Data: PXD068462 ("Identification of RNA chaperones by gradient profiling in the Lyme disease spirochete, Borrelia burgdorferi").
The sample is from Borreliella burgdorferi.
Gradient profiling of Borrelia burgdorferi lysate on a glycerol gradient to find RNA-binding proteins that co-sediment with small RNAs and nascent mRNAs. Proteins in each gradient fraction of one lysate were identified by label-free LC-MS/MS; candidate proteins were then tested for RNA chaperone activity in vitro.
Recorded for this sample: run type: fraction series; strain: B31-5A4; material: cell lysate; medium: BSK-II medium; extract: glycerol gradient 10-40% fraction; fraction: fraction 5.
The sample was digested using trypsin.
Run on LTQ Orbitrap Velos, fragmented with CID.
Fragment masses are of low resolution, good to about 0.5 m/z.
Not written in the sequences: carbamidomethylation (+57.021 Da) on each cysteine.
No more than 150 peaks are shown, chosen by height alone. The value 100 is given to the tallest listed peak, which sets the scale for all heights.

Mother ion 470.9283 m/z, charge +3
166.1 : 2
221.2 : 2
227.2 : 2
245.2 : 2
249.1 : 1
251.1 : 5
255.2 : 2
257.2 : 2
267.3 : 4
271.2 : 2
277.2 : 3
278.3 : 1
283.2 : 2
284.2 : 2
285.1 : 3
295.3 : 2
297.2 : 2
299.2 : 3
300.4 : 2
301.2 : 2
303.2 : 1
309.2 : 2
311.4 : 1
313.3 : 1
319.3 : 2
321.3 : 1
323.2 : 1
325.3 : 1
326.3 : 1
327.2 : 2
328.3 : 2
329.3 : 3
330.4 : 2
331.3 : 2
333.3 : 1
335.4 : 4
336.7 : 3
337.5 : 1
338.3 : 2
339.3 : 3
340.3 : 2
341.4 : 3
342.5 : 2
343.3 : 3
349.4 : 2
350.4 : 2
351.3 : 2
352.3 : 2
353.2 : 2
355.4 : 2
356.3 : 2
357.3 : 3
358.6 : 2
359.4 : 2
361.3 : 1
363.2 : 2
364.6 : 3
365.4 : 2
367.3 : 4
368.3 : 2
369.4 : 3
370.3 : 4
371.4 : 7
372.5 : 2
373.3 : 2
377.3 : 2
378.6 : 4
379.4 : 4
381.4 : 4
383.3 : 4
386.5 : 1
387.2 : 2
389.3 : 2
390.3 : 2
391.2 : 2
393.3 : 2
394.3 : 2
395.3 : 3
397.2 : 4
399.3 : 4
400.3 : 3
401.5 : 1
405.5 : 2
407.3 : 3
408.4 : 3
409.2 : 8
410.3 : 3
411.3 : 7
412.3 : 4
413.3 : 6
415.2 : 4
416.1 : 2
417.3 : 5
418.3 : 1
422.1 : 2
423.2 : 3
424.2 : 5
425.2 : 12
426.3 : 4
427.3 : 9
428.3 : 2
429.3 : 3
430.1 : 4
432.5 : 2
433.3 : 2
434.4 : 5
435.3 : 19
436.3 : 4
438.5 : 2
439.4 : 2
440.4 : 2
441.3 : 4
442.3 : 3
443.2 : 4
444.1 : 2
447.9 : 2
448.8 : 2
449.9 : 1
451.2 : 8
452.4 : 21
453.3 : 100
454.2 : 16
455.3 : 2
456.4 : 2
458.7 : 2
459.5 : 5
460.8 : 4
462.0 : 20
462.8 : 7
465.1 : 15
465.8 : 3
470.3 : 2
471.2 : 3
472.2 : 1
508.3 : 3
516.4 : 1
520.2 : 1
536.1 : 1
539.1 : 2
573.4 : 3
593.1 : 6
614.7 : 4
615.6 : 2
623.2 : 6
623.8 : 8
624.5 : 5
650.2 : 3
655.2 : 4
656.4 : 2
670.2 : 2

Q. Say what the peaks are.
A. 508.3 y4; 383.3 b3 +ILR; 452.4 b8 2+; 623.8 b11 2+ +KIT; 465.1 precursor-H2O 3+

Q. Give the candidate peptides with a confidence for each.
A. {"ILRGNDSFKITF": "98%"}

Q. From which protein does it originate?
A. Periplasmic serine protease DO (BB_0104, O51131), residues 463 to 474.

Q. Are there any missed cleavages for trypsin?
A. 2, namely after R3 and K9.

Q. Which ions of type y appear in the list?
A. y4.